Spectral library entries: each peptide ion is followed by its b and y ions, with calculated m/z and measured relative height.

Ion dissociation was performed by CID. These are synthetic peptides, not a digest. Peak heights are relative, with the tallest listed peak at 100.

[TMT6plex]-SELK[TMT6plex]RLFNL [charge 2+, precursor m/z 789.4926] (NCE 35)
1332.840: 1 "b(7)"
1261.783: 2 "y(8)"
1132.740: 8 "y(7)"
1019.656: 3 "y(6)"
916.587: 4 "b(4)"
723.945: 100 "b(8)^2+"
666.924: 21 "b(7)^2+"
662.398: 4 "y(5)"
631.395: 3 "y(8)^2+"
593.390: 7 "b(6)^2+"
566.874: 10 "y(7)^2+"
559.329: 5 "b(3)"
536.848: 11 "b(5)^2+"
510.332: 3 "y(6)^2+"
506.297: 1 "y(4)"
458.797: 1 "b(4)^2+"
446.245: 6 "b(2)"
317.202: 3 "b(1)"

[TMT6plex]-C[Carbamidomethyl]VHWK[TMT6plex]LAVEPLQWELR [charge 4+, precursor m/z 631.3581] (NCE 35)
1169.665: 3 "b(5)"
1070.563: 4 "y(8)"
960.550: 4 "b(12)^2+"
949.049: 3 "y(13)^2+"
941.520: 25 "y(7)"
896.521: 8 "b(11)^2+"
856.009: 3 "y(12)^2+"
844.468: 4 "y(6)"
791.452: 51 "b(9)^2+"
783.438: 2 "b(15)^3+"
745.743: 7 "b(14)^3+"
731.383: 16 "y(5)"
726.931: 15 "b(8)^2+"
702.729: 3 "b(13)^3+"
678.721: 8 "y(14)^3+"
677.397: 10 "b(7)^2+"
641.878: 2 "b(6)^2+"
640.703: 6 "b(12)^3+"
620.838: 12 "y(10)^2+"
603.325: 23 "y(4)"
598.016: 22 "b(11)^3+"
585.319: 5 "y(9)^2+"
560.322: 31 "b(10)^3+"
527.971: 100 "b(9)^3+"
489.269: 9 "b(2)"
484.957: 34 "b(8)^3+"
471.264: 17 "y(7)^2+"
451.934: 49 "b(7)^3+"
428.255: 26 "b(6)^3+"
417.246: 2 "y(3)"
406.707: 2 "b(4)^2+"
390.560: 15 "b(5)^3+"
313.668: 4 "b(3)^2+"
288.203: 5 "y(2)"

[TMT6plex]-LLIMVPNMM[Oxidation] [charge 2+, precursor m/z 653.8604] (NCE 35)
1141.667: 6 "b(8)"
1010.627: 3 "b(7)"
799.531: 100 "b(5)"
738.298: 4 "y(6)"
700.463: 8 "b(4)"
607.258: 7 "y(5)"
569.422: 4 "b(3)"
508.189: 85 "y(4)"
343.254: 1 "b(1)"
297.094: 2 "y(2)"

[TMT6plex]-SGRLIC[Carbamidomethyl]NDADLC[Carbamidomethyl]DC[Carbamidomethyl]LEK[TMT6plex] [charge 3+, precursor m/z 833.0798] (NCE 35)
1467.666: 1 "y(10)"
1444.742: 1 "b(11)"
1352.639: 13 "y(9)"
1331.657: 4 "b(10)"
1281.602: 2 "y(8)"
1216.631: 1 "b(9)"
1166.575: 25 "y(7)"
1145.594: 3 "b(8)"
1091.019: 2 "y(16)^2+"
1062.508: 7 "y(15)^2+"
1061.482: 13 "b(16)^2+"
1053.491: 10 "y(6)"
996.961: 7 "b(15)^2+"
940.419: 12 "b(14)^2+"
927.915: 2 "y(13)^2+"
893.460: 12 "y(5)"
860.403: 55 "b(13)^2+"
802.890: 21 "b(12)^2+"
791.358: 2 "y(11)^2+"
778.433: 28 "y(4)"
756.493: 4 "b(5)"
722.874: 6 "b(11)^2+"
666.332: 100 "b(10)^2+"
618.402: 9 "y(3)"
608.819: 4 "b(9)^2+"
573.300: 72 "b(8)^2+"
530.325: 1 "b(3)"
527.249: 2 "y(6)^2+"
515.787: 2 "b(7)^2+"
505.318: 13 "y(2)"
458.765: 1 "b(6)^2+"
378.750: 1 "b(5)^2+"
376.276: 11 "y(1)"

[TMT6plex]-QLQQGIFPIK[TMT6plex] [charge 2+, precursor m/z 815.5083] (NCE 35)
1272.788: 20 "y(9)"
1254.741: 22 "b(9)"
1159.704: 14 "y(8)"
1141.657: 6 "b(8)"
1044.604: 73 "b(7)"
1031.645: 15 "y(7)"
903.586: 38 "y(6)"
897.536: 67 "b(6)"
846.565: 8 "y(5)"
784.451: 29 "b(5)"
733.481: 72 "y(4)"
727.430: 33 "b(4)"
599.371: 31 "b(3)"
586.413: 100 "y(3)"
489.360: 5 "y(2)"
471.313: 22 "b(2)"
376.276: 41 "y(1)"
358.229: 27 "b(1)"

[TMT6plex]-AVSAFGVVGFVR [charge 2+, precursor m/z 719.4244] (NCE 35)
1263.730: 20 "b(11)"
1164.661: 18 "b(10)"
1137.641: 66 "y(11)"
1038.573: 100 "y(10)"
1017.593: 26 "b(9)"
960.572: 38 "b(8)"
951.541: 32 "y(9)"
880.504: 36 "y(8)"
861.503: 56 "b(7)"
762.435: 38 "b(6)"
733.436: 30 "y(7)"
705.413: 26 "b(5)"
676.414: 10 "y(6)"
577.346: 14 "y(5)"
558.345: 28 "b(4)"
487.308: 26 "b(3)"
478.277: 12 "y(4)"
400.276: 38 "b(2)"
301.207: 46 "b(1)"
274.187: 2 "y(2)"

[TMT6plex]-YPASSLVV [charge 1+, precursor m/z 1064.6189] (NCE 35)
947.540: 100 "b(7)"
848.472: 80 "b(6)"
735.387: 32 "b(5)"
672.393: 18 "y(7)"
648.355: 12 "b(4)"
561.323: 8 "b(3)"
490.286: 2 "b(2)"
393.234: 20 "b(1)"

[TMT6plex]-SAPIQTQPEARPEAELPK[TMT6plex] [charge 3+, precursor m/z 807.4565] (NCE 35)
1465.821: 4 "y(11)"
1408.775: 1 "b(11)"
1252.673: 2 "b(10)"
1239.726: 2 "y(9)"
1181.636: 23 "b(9)"
1168.689: 1 "y(8)"
1052.594: 23 "b(8)"
1023.047: 3 "b(17)^2+"
1017.065: 91 "y(16)^2+"
1012.588: 22 "y(7)"
974.521: 26 "b(16)^2+"
968.539: 8 "y(15)^2+"
955.541: 23 "b(7)"
917.978: 35 "b(15)^2+"
911.997: 11 "y(14)^2+"
853.457: 3 "b(14)^2+"
847.967: 6 "y(13)^2+"
827.482: 6 "b(6)"
817.939: 7 "b(13)^2+"
797.444: 8 "y(12)^2+"
786.492: 34 "y(5)"
733.414: 19 "y(11)^2+"
726.435: 15 "b(5)"
715.455: 6 "y(4)"
704.891: 36 "b(11)^2+"
684.888: 2 "y(10)^2+"
620.367: 100 "y(9)^2+"
598.376: 10 "b(4)"
586.413: 16 "y(3)"
584.848: 4 "y(8)^2+"
506.797: 2 "y(7)^2+"
485.292: 3 "b(3)"
473.328: 45 "y(2)"
458.271: 1 "y(6)^2+"
393.750: 1 "y(5)^2+"
388.239: 24 "b(2)"
376.276: 14 "y(1)"
358.231: 2 "y(4)^2+"
317.202: 14 "b(1)"

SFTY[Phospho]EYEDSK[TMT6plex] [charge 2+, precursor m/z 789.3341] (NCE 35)
1343.561: 4 "y(8)"
1242.513: 13 "y(7)"
1202.393: 41 "b(9)"
1115.360: 45 "b(8)"
1000.334: 44 "b(7)"
999.483: 28 "y(6)"
871.291: 49 "b(6)"
870.441: 61 "y(5)"
708.228: 100 "b(5)"
707.377: 53 "y(4)"
672.284: 57 "y(8)^2+"
621.760: 4 "y(7)^2+"
579.185: 23 "b(4)"
578.335: 63 "y(3)"
500.245: 2 "y(6)^2+"
463.308: 58 "y(2)"
376.276: 51 "y(1)"
336.155: 4 "b(3)"

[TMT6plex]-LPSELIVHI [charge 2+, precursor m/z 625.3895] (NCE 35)
981.618: 91 "b(7)"
907.525: 20 "y(8)"
882.550: 38 "b(6)"
769.466: 22 "b(5)"
656.382: 9 "b(4)"
594.397: 4 "y(5)"
559.842: 100 "b(8)^2+"
527.339: 1 "b(3)"
481.313: 2 "y(4)"
368.229: 9 "y(3)"
343.254: 14 "b(1)"
269.161: 30 "y(2)"